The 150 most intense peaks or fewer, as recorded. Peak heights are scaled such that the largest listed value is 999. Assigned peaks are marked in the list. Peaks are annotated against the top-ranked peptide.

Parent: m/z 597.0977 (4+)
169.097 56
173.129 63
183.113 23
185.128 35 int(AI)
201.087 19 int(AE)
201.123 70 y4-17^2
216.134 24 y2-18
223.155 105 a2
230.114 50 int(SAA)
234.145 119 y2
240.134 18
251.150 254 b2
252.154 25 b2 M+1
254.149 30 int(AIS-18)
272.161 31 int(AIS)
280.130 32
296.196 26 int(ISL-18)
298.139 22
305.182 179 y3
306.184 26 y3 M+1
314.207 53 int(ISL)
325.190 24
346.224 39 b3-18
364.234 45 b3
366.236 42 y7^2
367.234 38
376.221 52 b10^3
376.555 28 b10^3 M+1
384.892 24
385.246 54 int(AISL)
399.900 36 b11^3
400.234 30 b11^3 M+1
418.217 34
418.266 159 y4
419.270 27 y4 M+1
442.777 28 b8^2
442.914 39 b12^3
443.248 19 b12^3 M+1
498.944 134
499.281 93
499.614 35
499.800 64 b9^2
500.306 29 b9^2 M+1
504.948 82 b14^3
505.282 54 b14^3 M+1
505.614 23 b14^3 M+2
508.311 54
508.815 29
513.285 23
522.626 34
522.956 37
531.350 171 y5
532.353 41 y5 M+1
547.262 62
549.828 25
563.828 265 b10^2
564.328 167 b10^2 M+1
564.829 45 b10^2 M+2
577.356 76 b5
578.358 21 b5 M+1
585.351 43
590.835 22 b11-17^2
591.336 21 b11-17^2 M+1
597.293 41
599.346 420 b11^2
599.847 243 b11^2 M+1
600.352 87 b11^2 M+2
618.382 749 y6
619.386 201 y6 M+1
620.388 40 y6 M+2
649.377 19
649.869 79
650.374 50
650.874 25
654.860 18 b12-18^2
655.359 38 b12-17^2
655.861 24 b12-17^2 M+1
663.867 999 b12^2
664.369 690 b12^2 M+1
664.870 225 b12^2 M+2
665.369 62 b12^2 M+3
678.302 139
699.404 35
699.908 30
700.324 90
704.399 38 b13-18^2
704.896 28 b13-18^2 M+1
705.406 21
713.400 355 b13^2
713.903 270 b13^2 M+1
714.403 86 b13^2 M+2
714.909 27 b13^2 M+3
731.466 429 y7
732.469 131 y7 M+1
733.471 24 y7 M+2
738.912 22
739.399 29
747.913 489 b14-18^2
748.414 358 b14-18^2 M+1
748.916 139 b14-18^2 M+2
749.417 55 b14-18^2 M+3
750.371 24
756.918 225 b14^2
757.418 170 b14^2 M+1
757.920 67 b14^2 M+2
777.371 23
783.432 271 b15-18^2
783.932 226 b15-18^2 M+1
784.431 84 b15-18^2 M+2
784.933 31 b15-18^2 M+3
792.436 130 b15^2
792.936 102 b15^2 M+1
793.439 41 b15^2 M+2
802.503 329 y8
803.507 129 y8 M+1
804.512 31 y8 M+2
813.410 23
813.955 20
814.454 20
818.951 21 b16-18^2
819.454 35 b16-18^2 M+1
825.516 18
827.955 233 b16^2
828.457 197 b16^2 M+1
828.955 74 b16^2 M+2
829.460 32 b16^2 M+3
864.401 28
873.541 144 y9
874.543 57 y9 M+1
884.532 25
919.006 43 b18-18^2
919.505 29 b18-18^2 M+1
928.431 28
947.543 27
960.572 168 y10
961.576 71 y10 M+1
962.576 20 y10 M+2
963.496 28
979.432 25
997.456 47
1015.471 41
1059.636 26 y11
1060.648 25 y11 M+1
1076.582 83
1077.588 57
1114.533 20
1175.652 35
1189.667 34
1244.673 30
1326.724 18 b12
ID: HLLGRPPINQAEVSAAISLIASK [confident]
PTMs: none
Calculated monoisotopic mass: 2384.3540 Da
Intensity explained: 85%
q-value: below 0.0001
Neutral mass: 2384.362 Da
Order not fixed by the main ion series: H1-L2, G4-R5, P6-I8, S22-K23

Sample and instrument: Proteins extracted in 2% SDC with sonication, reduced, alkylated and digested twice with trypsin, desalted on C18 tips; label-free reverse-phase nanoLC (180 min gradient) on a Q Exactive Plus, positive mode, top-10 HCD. Conditions of this sample: organism: Synechococcus; treatment: cyanophage infection. Proteins were cut into peptides with trypsin. Dissociation method: HCD.